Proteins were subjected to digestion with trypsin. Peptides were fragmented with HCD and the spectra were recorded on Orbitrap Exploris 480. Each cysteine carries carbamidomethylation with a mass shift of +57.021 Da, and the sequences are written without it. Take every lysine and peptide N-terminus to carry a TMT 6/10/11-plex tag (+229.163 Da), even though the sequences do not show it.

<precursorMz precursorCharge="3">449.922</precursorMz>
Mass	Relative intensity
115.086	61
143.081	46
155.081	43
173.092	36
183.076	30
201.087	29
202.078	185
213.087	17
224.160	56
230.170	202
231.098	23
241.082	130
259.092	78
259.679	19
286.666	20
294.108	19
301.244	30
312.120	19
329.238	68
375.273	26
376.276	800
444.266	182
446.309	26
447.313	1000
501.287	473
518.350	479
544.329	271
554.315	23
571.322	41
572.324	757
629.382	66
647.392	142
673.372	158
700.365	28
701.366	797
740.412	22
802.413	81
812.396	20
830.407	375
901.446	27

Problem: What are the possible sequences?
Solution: VDGAEEAAK - very high, 99%

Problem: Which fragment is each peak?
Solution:
* 115.086 = internal AA-28
* 143.081 = internal AA
* 173.092 = internal AE-28
* 183.076 = internal AE-18
* 201.087 = internal AE
* 224.160 = y2(2+)
* 230.170 = intact tag
* 231.098 = internal EE-28
* 241.082 = internal EE-18
* 259.092 = internal EE
* 259.679 = y3(2+)
* 301.244 = a1
* 329.238 = b1
* 376.276 = y1
* 444.266 = b2
* 447.313 = y2
* 501.287 = b3
* 518.350 = y3
* 544.329 = a4
* 554.315 = b4-18
* 572.324 = b4
* 629.382 = y4-18
* 647.392 = y4
* 673.372 = a5
* 701.366 = b5
* 802.413 = a6
* 812.396 = b6-18
* 830.407 = b6
* 901.446 = b7

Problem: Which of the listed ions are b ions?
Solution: b1, b2, b3, b4, b5, b6 and b7.